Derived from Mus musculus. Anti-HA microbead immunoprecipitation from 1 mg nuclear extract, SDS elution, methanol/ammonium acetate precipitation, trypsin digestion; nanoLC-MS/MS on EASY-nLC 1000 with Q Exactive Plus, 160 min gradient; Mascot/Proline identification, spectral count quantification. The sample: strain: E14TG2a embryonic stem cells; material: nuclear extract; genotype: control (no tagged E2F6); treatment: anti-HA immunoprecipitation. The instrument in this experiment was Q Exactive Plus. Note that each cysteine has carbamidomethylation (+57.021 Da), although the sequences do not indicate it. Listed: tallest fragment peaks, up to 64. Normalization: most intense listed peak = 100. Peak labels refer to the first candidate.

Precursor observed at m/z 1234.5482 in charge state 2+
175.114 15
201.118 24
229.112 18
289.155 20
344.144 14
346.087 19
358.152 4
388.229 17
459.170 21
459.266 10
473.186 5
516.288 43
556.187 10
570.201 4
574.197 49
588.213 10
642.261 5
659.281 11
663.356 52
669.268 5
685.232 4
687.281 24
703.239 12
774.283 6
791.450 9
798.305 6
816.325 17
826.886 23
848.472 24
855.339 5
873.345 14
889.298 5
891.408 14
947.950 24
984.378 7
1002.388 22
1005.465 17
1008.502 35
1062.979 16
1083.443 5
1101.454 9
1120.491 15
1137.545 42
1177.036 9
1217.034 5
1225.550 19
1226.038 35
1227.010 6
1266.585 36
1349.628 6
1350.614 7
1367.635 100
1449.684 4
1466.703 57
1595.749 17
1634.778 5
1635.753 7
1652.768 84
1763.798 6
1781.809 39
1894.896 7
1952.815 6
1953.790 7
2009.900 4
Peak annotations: y12 (1367.635), y15 (1652.768), y13 (1466.703), y6 (663.356), b5 (574.197), y5 (516.288), y10 (1137.545), y16 (1781.809), y11 (1266.585), parent-17(2+) (1226.038), y9 (1008.502), y17(2+) (947.950), y8 (848.472), b6 (687.281), y15(2+) (826.886), b9 (1002.388), b4 (459.170), internal DDD (346.087), parent-18(2+) (1225.550), y3 (388.229), y18(2+) (1005.465), b7 (816.325), y14 (1595.749), y19(2+) (1062.979), y20(2+) (1120.491), b3 (344.144), b8 (873.345), y16(2+) (891.408), a6 (659.281), b5-18 (556.187), y4 (459.266), y7 (791.450), y21(2+) (1177.036), b10 (1101.454), y15-17 (1635.753), y12-17 (1350.614), b17 M+1 (1953.790), b9-18 (984.378), y17 (1894.896), y16-18 (1763.798), b17 (1952.815), y12-18 (1349.628), b6-18 (669.268), internal DDLE (473.186), b8-18 (855.339), b10-18 (1083.443), y13-17 (1449.684)
Ranking:
* DIDDDLEGEVTEECGKFGAVNR - 99%
PTMs: only the fixed ones
Elemental formula: C101H158N28O42S
Calculated monoisotopic mass: 2467.0809 Da
Precursor error: +0.4 ppm
Backbone bonds with an ion: 19 of 21
From protein: Poly(U)-binding-splicing factor PUF60 (Puf60, Q3UEB3)
Protein's organism: Mus musculus
Neutral mass: 2467.082 Da
Order not fixed by the main ion series: V20-R22